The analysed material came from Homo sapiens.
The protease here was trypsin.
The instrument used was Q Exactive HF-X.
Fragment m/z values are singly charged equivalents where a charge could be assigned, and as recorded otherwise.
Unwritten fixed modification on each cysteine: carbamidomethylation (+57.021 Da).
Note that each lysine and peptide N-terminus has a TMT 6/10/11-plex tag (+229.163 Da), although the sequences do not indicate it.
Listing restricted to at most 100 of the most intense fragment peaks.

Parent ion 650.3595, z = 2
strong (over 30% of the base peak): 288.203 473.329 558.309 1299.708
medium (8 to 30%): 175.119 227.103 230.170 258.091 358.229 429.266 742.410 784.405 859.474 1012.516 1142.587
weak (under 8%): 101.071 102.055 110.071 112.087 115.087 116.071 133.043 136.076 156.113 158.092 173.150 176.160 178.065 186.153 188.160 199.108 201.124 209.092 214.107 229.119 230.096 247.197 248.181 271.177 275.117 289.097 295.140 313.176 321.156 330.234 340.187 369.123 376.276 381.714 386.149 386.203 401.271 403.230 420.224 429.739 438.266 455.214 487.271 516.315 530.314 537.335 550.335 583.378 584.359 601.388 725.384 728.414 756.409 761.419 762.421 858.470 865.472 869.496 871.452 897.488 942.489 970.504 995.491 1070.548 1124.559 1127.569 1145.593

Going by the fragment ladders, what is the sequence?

The 2+ precursor ion, m/z 650.3595, has neutral mass 1298.704 Da.

Reading from the C-terminal end, the y series starts at water plus a proton (19.018):
y1 175.119: +156.101 = R
y2 288.203: +113.084 = L/I
y3 403.230: +115.027 = D
y4 516.315: +113.085 = L/I
y6 742.410: +226.095 = tentatively E + P, order unknown
y7 871.452: +129.042 = E
y8 942.489: +71.037 = A
Final y -> MH+: 357.22 = Q with the terminal +229.16

Stepping through the b ions from the N-terminus, beginning from a proton (1.007):
b1 358.229: +357.222 = Q with the terminal +229.16
b2 429.266: +71.037 = A
b3 558.309: +129.043 = E
b5 784.405: +226.096 = tentatively E + P, order unknown
b6 897.488: +113.083 = L/I
b7 1012.516: +115.028 = D
Final b -> MH+ less water: 269.19 = tentatively L/I + R, order unknown

Partial sequence: QAE(226.096 Da)LDLR. L is written for L/I.

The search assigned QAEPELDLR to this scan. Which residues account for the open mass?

PE accounts for the 226.096 gap (calc. 226.095).
Calculated mass 1298.703 Da; observed 1298.704 Da.

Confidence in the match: firm
Annotation: 175.119 is y1+ | 288.203 is y2+ | 403.230 is y3+ | 516.315 is y4+ | 742.410 is y6+ | 871.452 is y7+ | 942.489 is y8+ | 358.229 is b1+ | 429.266 is b2+ | 558.309 is b3+ | 784.405 is b5+ | 897.488 is b6+ | 1012.516 is b7+ | 158.092 is y1-NH3+ | 271.177 is y2-NH3+ | 386.203 is y3-NH3+ | 725.384 is y6-NH3+ | 995.491 is b7-NH3+ | 330.234 is a1+ | 401.271 is a2+ | 530.314 is a3+ | 756.409 is a5+ | 869.496 is a6+ | 1299.708 is prec+ | 199.108 is int EP-CO | 201.124 is int LD-CO | 209.092 is int EP-H2O | 227.103 is int EP | 229.119 is int LD | 340.187 is int PEL | 455.214 is int PELD | 101.071 is immonium Q | 102.055 is immonium E | 112.087 is immonium R-NH3 | 230.170 is tag ion